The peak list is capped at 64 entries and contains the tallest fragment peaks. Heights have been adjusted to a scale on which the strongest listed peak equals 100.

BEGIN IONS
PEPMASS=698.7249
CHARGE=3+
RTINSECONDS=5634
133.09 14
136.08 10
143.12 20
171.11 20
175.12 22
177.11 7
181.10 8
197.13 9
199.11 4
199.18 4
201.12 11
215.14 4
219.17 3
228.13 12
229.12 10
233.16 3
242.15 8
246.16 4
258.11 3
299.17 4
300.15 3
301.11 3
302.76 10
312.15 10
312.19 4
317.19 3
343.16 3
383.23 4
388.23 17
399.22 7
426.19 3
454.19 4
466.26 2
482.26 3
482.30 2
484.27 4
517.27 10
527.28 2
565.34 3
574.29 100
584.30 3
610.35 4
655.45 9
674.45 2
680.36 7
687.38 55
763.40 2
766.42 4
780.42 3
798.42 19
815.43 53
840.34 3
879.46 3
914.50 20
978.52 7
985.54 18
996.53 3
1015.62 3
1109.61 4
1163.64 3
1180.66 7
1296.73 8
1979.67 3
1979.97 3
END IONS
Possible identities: {"GLANDLLTPTLAVQLGEAAAR": "99%"}
Modifications: none
Elemental formula: C91H156N26O30
Precursor mass error: +2.3 ppm
Share of listed intensity explained: 79%
Cleavages seen: 15 of 20
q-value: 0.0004
Measured neutral mass: 2093.153 Da
Stretches of unproven order: G1-L2, N4-L6, L7-T8, P9-T10
Peak labels: 143.12 (a2), 171.11 (b2), 175.12 (y1), 181.10 (internal TP-H2O), 197.13 (internal LT-H2O), 199.11 (internal TP), 201.12 (internal DL-CO), 215.14 (internal LT), 228.13 (internal VQ), 229.12 (internal DL), 242.15 (b3), 246.16 (y2), 258.11 (internal GEA), 299.17 (internal LAN), 300.15 (internal TPT), 301.11 (internal AND), 312.19 (internal LTP), 317.19 (y3), 343.16 (internal NDL), 383.23 (internal PTLA), 388.23 (y4), 399.22 (y8-H2O++), 454.19 (b5-NH3), 482.30 (internal PTLAV), 517.27 (y5), 574.29 (y6), 584.30 (b6), 610.35 (internal PTLAVQ), 680.36 (b7-NH3), 687.38 (y7), 780.42 (b8-H2O), 815.43 (y8), 914.50 (y9), 978.52 (b10-H2O), 985.54 (y10), 996.53 (b10), 1109.61 (b11), 1180.66 (b12), 1296.73 (y13)

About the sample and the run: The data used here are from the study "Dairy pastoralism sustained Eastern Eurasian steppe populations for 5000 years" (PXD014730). The protease used was trypsin. What were the spectra measured on? Q Exactive.